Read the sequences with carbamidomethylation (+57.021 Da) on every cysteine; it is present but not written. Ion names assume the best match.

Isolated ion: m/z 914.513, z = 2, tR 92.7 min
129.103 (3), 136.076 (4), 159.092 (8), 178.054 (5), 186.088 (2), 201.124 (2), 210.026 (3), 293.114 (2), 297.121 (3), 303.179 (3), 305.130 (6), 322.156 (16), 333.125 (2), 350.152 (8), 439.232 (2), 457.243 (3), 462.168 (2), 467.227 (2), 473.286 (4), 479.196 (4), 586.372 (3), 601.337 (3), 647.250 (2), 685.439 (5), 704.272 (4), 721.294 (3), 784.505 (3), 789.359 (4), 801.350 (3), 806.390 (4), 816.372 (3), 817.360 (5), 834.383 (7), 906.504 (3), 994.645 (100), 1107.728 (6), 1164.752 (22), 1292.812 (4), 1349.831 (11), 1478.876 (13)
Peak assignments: y3 +AGR at 303.18 | y5 +AV at 473.29 | y6 +I at 586.37 | y7 +V at 685.44 | y8 +V at 784.51 | y10 +PL at 994.65 | y11 +I at 1107.73 | y12 +G at 1164.75 | y13 +Q at 1292.81 | y14 +G at 1349.83 | y15 +E at 1478.88 | b2 +WY at 350.15 | b3 +E at 479.20 | b6 +GQG at 721.29 | b7 +I at 834.38 | b5-NH3 at 647.25 | b6-NH3 at 704.27 | b7-H2O at 816.37 | b7-NH3 at 817.36 | a2 at 322.16 | a7 at 806.39 | int GQ at 186.09 | int YE at 293.11 | Imm-Y at 136.08 | Imm-W at 159.09
Leading candidate: WYEGQGIPLVVIAVAGR
Confidence: very strong, 99%
Not ruled out: nothing close
Modified residues: none
Calculated monoisotopic mass: 1827.0043 Da
Explained intensity: 85%
Bonds covered: 11 of 16
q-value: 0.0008
Observed mass: 1827.011 Da

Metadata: Protein cleavage by trypsin. Instrument: Q Exactive, HCD.